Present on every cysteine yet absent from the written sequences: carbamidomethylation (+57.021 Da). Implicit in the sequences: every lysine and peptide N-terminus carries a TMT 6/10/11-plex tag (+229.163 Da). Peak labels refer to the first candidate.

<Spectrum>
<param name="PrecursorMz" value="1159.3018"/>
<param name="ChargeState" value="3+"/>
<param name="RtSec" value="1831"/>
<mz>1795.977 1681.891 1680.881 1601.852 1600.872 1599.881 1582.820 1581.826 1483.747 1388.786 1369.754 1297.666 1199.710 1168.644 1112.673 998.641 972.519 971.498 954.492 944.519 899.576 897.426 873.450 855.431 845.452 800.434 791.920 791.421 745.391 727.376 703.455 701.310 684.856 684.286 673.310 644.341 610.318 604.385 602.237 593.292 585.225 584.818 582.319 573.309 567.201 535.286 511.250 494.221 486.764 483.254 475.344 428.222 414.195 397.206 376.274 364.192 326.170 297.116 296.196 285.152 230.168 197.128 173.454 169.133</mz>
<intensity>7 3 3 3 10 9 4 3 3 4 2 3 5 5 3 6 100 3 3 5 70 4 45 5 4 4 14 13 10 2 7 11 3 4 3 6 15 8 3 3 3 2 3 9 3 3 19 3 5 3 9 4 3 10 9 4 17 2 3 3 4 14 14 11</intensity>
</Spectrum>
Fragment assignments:
y_1	376.274
y_2	475.344
y_3	604.385
y_4	703.455
y_6	899.576
y_7	998.641
y_8	1112.673
y_9	1199.710
y_13	1599.881
y_13++	800.434
y_15	1795.977
b_3	573.309
b_4	644.341
b_5	745.391
b_6	873.450
b_7	972.519
b_9	1168.644
b_10	1297.666
b_13	1581.826
b_14	1680.881
y_13-NH3++	791.920
y_14-NH3	1681.891
b_5-H2O	727.376
b_6-H2O	855.431
b_7-H2O	954.492
a_6	845.452
a_7	944.519
internal VP-CO	169.133
internal VP	197.128
internal ANV	285.152
internal VPV	296.196
internal PVE	326.170
internal PVEA	397.206
internal VEAN	414.195
internal PVEAN	511.250
internal PDSTSN	602.237
internal PVEANV	610.318
intact tag	230.168
b_13 M+1	1582.820
y_13 M+1	1600.872
First choice: EVDATQVPVEANVVPVPDSTSNVPVVEVK - 99%
Mass error: -0.8 ppm; Intensity explained: 82%; Cleavages seen: 18 of 28; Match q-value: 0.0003; Precursor neutral mass: 3474.884 Da; Stretches of unproven order: E1-D3, P8-V9, A11-V13, P15-V16, P17-T20, P24-V25

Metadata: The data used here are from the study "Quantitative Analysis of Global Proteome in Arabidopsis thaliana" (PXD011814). The origin of the sample is Arabidopsis thaliana. Sample conditions: material: seedling. Digestion was done with trypsin. Which instrument and fragmentation? Q Exactive and HCD.